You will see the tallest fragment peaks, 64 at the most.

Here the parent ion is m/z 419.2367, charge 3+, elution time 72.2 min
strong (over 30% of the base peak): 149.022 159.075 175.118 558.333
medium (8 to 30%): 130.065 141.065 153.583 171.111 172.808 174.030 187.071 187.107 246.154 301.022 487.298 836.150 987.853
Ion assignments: 175.118 is y1, 246.154 is y2, 487.298 is y4, 558.333 is y5, 187.071 is b2, 159.075 is a2
Rank 1: ADLDVALAQIAR
How sure: 90%
Mods: none | Error: -3.9 ppm | Matched intensity: 37% | Protein match: Putative RND efflux system, membrane fusion protein (NITMOv2_0021, A0A0K2G6B4) | Precursor neutral mass: 1254.688 Da | Stretches of unproven order: A1-D2, L3-L7, Q9-I10

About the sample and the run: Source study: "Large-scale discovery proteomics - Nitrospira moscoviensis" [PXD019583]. The biological material was derived from Nitrospira moscoviensis. Conditions of this sample: run type: fraction series; strain: M-1; genome: NZ_CP011801.1; material: cells; medium: NOB mineral salts medium with nitrite; setting: membrane bioreactor, steady state; extract: soluble protein fraction, high pH reversed-phase fractionated; fraction: high pH fraction 5. Cleavage enzyme: trypsin. What were the spectra measured on? Q Exactive.